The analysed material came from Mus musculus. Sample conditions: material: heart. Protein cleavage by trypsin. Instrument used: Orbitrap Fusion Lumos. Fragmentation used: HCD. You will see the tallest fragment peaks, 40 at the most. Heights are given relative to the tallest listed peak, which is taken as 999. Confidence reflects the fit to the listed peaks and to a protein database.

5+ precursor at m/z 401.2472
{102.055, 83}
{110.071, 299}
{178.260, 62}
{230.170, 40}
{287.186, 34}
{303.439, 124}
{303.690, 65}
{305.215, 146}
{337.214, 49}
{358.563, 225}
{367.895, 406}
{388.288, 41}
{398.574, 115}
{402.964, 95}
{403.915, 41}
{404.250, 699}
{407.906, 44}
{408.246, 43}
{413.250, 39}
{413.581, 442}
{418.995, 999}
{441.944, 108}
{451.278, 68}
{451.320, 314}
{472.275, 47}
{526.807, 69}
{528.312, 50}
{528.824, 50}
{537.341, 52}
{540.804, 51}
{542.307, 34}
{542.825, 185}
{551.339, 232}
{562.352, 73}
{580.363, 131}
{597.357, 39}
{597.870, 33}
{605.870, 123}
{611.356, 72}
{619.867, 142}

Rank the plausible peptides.
#1 [TMTpro]-RLERLEHLAEK[TMTpro] [98%]

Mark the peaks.
* 102.055 = E immonium
* 110.071 = H immonium
* 287.186 = b_4^3
* 305.215 = whole tag
* 367.895 = b_6^3
* 413.581 = b_7^3
* 451.278 = y_5^2
* 451.320 = y_1
* 542.825 = b_6-17^2
* 551.339 = b_6^2
* 562.352 = y_2-18
* 580.363 = y_2
* 611.356 = b_7-17^2
* 619.867 = b_7^2

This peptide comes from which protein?
Alpha-actinin-2 (Actn2, Q9JI91), residues 395 to 405.

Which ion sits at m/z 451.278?
At m/z 451.278 the ion is y_5^2, which denotes the last 5 residues (HLAEK), charge 2+.

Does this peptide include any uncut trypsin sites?
No cut occurred after R1 and R4, so the count is 2.